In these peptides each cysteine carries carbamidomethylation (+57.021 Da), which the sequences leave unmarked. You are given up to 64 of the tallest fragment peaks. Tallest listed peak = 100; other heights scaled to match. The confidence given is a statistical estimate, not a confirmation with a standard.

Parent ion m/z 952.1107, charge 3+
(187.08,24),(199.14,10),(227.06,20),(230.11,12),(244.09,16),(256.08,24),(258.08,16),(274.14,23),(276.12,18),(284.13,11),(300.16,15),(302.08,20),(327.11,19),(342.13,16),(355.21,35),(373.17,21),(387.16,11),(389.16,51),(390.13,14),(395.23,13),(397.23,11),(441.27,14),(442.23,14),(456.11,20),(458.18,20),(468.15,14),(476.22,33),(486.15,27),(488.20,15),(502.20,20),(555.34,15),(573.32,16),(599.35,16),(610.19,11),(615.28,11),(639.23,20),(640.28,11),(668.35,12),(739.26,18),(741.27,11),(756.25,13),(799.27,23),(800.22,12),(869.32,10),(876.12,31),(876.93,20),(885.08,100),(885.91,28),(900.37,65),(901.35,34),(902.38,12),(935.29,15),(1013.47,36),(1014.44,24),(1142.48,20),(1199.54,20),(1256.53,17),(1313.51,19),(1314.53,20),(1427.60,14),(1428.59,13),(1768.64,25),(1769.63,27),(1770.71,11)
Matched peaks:
y2: 276.12
y3: 389.16
y4: 476.22
y5: 639.23
y6: 799.27
y7: 900.37
y8: 1013.47
y9: 1142.48
y10: 1199.54
y11: 1256.53
y12: 1313.51
y16: 1768.64
y16++: 885.08
b2: 187.08
b3: 274.14
b4: 373.17
b5: 486.15
b6: 599.35
b6++: 300.16
y2-H2O: 258.08
y16-H2O++: 876.12
b3-H2O: 256.08
b4-H2O: 355.21
b5-H2O: 468.15
b7-H2O: 668.35
y4-H2O or a5: 458.18
y13 or b13: 1427.60
y3 isotope: 390.13
y6 isotope: 800.22
y7 isotope: 901.35
y8 isotope: 1014.44
y16 isotope: 1769.63
Likeliest peptide: ADSVILSWDVPEDNGGGEITCYSIEK (firm)
Mods: only the fixed ones
Calculated monoisotopic mass: 2853.3015 Da
Bonds covered: 17 of 25
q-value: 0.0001
Protein: Titin (TTN, Q8WZ42)
Residues: 28598-28623
Precursor neutral mass: 2853.310 Da

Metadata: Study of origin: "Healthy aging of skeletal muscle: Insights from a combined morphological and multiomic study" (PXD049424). The sample was taken from Homo sapiens. The digesting enzyme was trypsin. How were the spectra acquired? On Orbitrap Fusion Lumos, using HCD. MS2 resolution: low (0.5 m/z tolerance).